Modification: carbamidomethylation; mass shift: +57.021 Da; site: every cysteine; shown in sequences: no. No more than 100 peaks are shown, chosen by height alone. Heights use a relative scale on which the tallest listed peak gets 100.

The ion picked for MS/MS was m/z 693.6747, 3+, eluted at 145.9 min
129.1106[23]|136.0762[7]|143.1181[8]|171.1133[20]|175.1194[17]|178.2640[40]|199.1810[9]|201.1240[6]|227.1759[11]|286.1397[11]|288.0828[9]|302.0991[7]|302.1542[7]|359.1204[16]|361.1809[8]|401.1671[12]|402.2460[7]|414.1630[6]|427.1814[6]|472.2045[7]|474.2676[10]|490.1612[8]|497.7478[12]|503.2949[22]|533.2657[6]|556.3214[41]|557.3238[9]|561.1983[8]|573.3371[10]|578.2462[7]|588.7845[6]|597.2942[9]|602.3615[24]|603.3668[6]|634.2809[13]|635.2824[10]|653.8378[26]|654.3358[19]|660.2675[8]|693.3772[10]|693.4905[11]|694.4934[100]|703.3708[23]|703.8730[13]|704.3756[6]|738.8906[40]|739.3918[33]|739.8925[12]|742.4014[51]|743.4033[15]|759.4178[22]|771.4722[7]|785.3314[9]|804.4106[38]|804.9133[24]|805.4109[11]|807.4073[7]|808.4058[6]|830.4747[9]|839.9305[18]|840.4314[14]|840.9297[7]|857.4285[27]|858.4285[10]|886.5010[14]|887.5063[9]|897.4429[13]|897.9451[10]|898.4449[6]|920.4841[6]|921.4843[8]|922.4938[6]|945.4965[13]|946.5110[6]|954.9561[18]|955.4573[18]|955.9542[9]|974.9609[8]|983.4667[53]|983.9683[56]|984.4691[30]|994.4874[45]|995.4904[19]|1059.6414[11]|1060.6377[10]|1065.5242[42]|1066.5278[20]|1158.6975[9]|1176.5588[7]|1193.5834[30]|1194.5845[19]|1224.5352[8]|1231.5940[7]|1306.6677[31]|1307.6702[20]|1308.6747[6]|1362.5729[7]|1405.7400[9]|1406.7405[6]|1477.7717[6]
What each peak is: 983.9683 [y18^2 isotope] | 983.4667 [y18^2] | 742.4014 [y6] | 994.4874 [y8] | 1065.5242 [y9] | 556.3214 [y5] | 738.8906 [y13^2] | 804.4106 [y14^2] | 739.3918 [y13^2 isotope] | 1306.6677 [y11] | 1193.5834 [y10] | 984.4691 [y18^2 2nd isotope] | 857.4285 [y7] | 653.8378 [y11^2] | 804.9133 [y14^2 isotope] | 703.3708 [y12^2] | 171.1133 [b2] | 1307.6702 [y11 isotope] | 1066.5278 [y9 isotope] | 995.4904 [y8 isotope] | 1194.5845 [y10 isotope] | 654.3358 [y11^2 isotope] | 955.4573 [y17^2 isotope] | 954.9561 [y17^2] | 839.9305 [y15^2] | 175.1194 [y1] | 359.1204 [internal-GDDA] | 743.4033 [y6 isotope] | 840.4314 [y15^2 isotope] | 897.4429 [y16^2] | 703.8730 [y12^2 isotope] | 497.7478 [y8^2] | 401.1671 [b4] | 739.8925 [y13^2 2nd isotope] | 286.1397 [b3] | 805.4109 [y14^2 2nd isotope] | 897.9451 [y16^2 isotope] | 858.4285 [y7 isotope] | 1405.7400 [y12] | 557.3238 [y5 isotope] | 597.2942 [y10^2] | 288.0828 [internal-GDD] | 955.9542 [y17^2 2nd isotope] | 974.9609 [y18-NH3^2] | 143.1181 [a2] | 1176.5588 [y10-NH3] | 302.1542 [internal-MAV] | 472.2045 [b5] | 402.2460 [y3] | 302.0991 [internal-DDA] | 840.9297 [y15^2 2nd isotope] | 588.7845 [y10-NH3^2] | 1308.6747 [y11 2nd isotope] | 898.4449 [y16^2 2nd isotope] | 1406.7405 [y12 isotope] | 704.3756 [y12^2 2nd isotope] | 533.2657 [y9^2]
Best hit: IGDDAMAVLQAHDWPGNIR, probability 99%
PTMs: none | Monoisotopic mass: 2078.0004 Da | Mass error: +0.9 ppm | Explained intensity: 66% | Species: Rhizobium etli | Measured neutral mass: 2078.002 Da | Stretches of unproven order: P15-G16, N17-I18

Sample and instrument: Sample: Rhizobium etli CFN 42. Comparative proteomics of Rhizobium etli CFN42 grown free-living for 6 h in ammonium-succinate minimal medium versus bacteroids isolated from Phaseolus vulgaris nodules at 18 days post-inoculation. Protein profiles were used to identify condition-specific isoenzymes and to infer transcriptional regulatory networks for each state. The proteins had been digested by trypsin. Setup: LTQ, HCD.